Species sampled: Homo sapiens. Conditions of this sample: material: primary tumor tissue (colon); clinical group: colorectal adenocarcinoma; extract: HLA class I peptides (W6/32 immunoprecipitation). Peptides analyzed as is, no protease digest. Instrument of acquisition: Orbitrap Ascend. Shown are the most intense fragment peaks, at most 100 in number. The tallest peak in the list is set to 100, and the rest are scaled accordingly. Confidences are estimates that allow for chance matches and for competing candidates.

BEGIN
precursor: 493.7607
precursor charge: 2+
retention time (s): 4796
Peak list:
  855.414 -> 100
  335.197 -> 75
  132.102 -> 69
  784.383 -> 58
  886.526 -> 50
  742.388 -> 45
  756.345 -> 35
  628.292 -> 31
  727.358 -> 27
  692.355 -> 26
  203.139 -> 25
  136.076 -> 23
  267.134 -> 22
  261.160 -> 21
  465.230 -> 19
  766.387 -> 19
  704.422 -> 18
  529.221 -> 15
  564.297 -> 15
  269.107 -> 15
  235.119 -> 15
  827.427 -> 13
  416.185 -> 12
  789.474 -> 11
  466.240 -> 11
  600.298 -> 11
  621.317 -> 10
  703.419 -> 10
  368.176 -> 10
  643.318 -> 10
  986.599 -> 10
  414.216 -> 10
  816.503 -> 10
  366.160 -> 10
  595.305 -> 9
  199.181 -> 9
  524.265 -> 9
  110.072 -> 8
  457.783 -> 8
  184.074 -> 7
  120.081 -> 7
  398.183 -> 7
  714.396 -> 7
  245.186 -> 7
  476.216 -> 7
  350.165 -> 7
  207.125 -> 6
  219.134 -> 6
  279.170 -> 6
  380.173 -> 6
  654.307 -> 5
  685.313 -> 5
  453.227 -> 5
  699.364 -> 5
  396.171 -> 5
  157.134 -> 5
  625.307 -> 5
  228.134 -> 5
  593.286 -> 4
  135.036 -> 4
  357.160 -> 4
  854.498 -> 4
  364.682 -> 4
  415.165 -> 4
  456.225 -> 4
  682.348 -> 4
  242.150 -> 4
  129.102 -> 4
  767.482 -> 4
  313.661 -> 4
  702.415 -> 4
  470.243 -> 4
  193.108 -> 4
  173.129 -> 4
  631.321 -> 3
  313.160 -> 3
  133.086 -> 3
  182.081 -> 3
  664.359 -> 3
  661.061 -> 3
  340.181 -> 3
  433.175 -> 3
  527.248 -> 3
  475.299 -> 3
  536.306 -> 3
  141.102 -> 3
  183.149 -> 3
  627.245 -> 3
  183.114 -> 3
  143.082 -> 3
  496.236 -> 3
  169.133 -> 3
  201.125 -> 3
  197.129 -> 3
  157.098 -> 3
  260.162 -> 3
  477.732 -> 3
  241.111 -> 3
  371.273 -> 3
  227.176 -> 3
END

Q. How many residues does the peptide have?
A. A total of 9 residues.

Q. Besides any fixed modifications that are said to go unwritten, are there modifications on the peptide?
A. No.

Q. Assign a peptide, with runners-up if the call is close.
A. YPHMVVGAL
ID confidence: near certain
Not ruled out: nothing close

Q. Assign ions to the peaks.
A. 132.10 -> y1, 203.14 -> y2, 260.16 -> y3, 398.18 -> b3, 529.22 -> b4, 628.29 -> b5, 727.36 -> b6, 784.38 -> b7, 855.41 -> b8, 242.15 -> y3-H2O, 380.17 -> b3-H2O, 600.30 -> a5, 699.36 -> a6, 827.43 -> a8, 228.13 -> internal VGA, 366.16 -> internal PHM, 368.18 -> internal HMV, 465.23 -> internal PHMV, 564.30 -> internal PHMVV, 621.32 -> internal PHMVVG, 110.07 -> immonium H, 136.08 -> immonium Y

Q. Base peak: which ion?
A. Peak m/z 855.414 -> b8: the first 8 residues (YPHMVVGA), charge 1+.

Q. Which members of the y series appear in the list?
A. y1, y2 and y3.